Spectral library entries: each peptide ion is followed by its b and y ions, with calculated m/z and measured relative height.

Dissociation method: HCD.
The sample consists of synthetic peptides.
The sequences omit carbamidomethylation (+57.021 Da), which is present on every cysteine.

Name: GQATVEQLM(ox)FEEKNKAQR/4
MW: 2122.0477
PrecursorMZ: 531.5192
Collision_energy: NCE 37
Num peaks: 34
175.119 24 y1
186.087 100 b2
251.658 1 y4^2
257.124 18 b3
303.178 13 y2
308.680 3 y5^2
358.172 5 b4
372.727 10 y6^2
374.215 36 y3
383.872 1 y9^3
432.884 3 y10^3
437.249 15 y7^2
457.241 2 b5
470.578 3 y11^3
501.770 14 y8^2
502.310 19 y4
556.279 2 y13^3
575.304 56 y9^2
586.283 3 b6
589.302 2 y14^3
616.353 35 y5
648.822 38 y10^2
650.319 2 b17^3
705.364 24 y11^2
714.342 1 b7
744.448 21 y6
769.393 12 y12^2
833.914 25 y13^2
873.490 21 y7
883.449 6 y14^2
1002.533 16 y8
1149.601 19 y9
1296.636 3 y10
1409.721 1 y11

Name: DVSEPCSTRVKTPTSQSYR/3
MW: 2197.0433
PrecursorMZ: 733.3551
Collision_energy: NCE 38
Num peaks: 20
175.119 23 y1
215.103 38 b2
302.135 13 b3
338.182 4 y2
419.706 7 y7^2
425.214 5 y3
553.273 4 y4
640.305 11 y5
661.862 2 y11^2
712.386 4 y12^2
741.353 9 y6
755.902 11 y13^2
835.918 18 y14^2
838.405 30 y7
884.444 100 y15^2
939.453 10 y8
948.965 7 y16^2
992.481 40 y17^2
1067.548 7 y9
1166.616 5 y10

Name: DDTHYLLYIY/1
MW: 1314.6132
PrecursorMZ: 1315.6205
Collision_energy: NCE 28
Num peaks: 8
469.168 32 b4
632.231 74 b5
745.315 97 b6
858.399 100 b7
984.519 2 y7
1021.463 79 b8
1085.567 3 y8
1134.547 32 b9

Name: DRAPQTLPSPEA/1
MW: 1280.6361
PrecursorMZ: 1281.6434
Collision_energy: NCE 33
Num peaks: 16
272.135 10 b2
316.150 37 y3
343.172 17 b3
403.182 6 y4
500.235 43 y5
568.284 6 b5
613.319 10 y6
669.331 9 b6
782.416 16 b7
879.468 1 b8
939.478 12 y9
966.500 9 b9
1010.515 5 y10
1063.553 1 b10
1166.616 100 y11
1192.596 21 b11

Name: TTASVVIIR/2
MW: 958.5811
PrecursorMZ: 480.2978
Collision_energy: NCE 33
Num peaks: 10
203.103 26 b2
274.140 1 b3
288.203 5 y2
361.172 2 b4
401.287 15 y3
500.355 44 y4
599.424 23 y5
686.456 65 y6
757.493 100 y7
858.541 7 y8

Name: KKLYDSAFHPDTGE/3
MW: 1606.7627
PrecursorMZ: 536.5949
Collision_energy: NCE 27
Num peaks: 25
129.102 17 b2^2
148.060 75 y1
205.082 35 y2
257.197 6 b2
306.130 4 y3
324.689 7 b5^2
368.205 2 b6^2
370.281 4 b3
403.724 4 b7^2
518.209 11 y5
533.345 4 b4
545.788 20 b9^2
594.314 2 b10^2
648.372 7 b5
651.828 28 b11^2
655.268 4 y6
702.351 33 b12^2
730.862 100 b13^2
735.404 3 b6
802.337 8 y7
806.441 2 b7
873.374 2 y8
953.509 4 b8
960.406 4 y9
1090.568 11 b9

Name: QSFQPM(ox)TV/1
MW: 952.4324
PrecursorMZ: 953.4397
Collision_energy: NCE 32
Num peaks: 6
216.098 6 b2
219.134 7 y2
363.166 16 b3
366.169 14 y3
463.222 100 y4
491.225 7 b4

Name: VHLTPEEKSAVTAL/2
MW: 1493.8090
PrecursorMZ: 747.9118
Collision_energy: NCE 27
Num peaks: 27
132.102 3 y1
203.139 7 y2
237.135 100 b2
304.187 8 y3
350.219 61 b3
403.255 2 y4
451.266 44 b4
467.753 1 b8^2
511.269 2 b9^2
546.788 7 b10^2
573.306 3 y11^2
596.322 6 b11^2
646.846 13 b12^2
677.362 4 b6
682.364 13 b13^2
698.378 17 y13^2
806.404 7 b7
818.462 3 y8
934.499 4 b8
947.504 1 y9
1021.531 2 b9
1044.557 42 y10
1092.568 6 b10
1145.605 27 y11
1191.637 15 b11
1258.689 26 y12
1292.684 2 b12

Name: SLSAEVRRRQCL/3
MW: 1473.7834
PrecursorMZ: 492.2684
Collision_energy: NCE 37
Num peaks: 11
201.123 12 b2
288.155 1 b3
494.285 6 y7^2
528.307 2 b9^2
558.806 4 y8^2
576.292 3 y4
587.304 2 b6
592.336 6 b10^2
594.325 9 y9^2
637.841 100 y10^2
694.383 9 y11^2

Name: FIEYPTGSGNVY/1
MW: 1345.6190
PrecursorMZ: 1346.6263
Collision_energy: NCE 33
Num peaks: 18
182.081 1 y1
261.160 89 b2
281.150 4 y2
390.202 100 b3
452.214 2 y4
539.246 3 y5
553.266 13 b4
596.267 39 y6
650.318 4 b5
697.315 9 y7
751.366 2 b6
794.368 96 y8
808.388 3 b7
895.420 5 b8
952.441 2 b9
957.431 20 y9
1066.484 2 b10
1165.552 2 b11

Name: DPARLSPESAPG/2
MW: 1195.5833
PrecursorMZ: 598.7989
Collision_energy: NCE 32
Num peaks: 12
173.092 100 y2
244.129 4 y3
320.674 1 b6^2
369.201 1 b7^2
433.722 2 b8^2
440.225 2 b4
477.238 3 b9^2
553.309 2 b5
640.341 11 b6
866.437 6 b8
953.469 10 b9
1024.506 41 b10

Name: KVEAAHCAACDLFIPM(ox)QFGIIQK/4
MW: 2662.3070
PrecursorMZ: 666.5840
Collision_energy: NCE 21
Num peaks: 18
147.113 2 y1
275.171 2 y2
388.255 2 y3
442.869 2 b12^3
491.892 4 b13^3
529.587 2 b14^3
539.292 100 y9^2
558.361 4 y5
595.834 5 y10^2
607.258 6 b11^2
663.800 33 b12^2
702.658 1 b18^3
705.429 3 y6
737.334 76 b13^2
793.876 47 b14^2
833.488 3 y7
980.523 1 y8
1077.576 25 y9

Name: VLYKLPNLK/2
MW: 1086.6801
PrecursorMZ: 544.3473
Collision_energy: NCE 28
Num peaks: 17
147.113 10 y1
213.160 43 b2
260.197 5 y2
356.739 5 y6^2
374.240 2 y3
376.223 6 b3
438.271 60 y7^2
471.293 45 y4
494.813 45 y8^2
504.318 3 b4
584.377 42 y5
617.402 12 b5
712.472 38 y6
828.498 6 b7
875.535 100 y7
941.582 7 b8
988.619 9 y8

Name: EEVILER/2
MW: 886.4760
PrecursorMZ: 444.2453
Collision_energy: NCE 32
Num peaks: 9
175.119 32 y1
259.092 21 b2
265.668 3 y4^2
304.162 25 y2
358.161 3 b3
417.246 100 y3
530.330 80 y4
629.398 49 y5
758.441 4 y6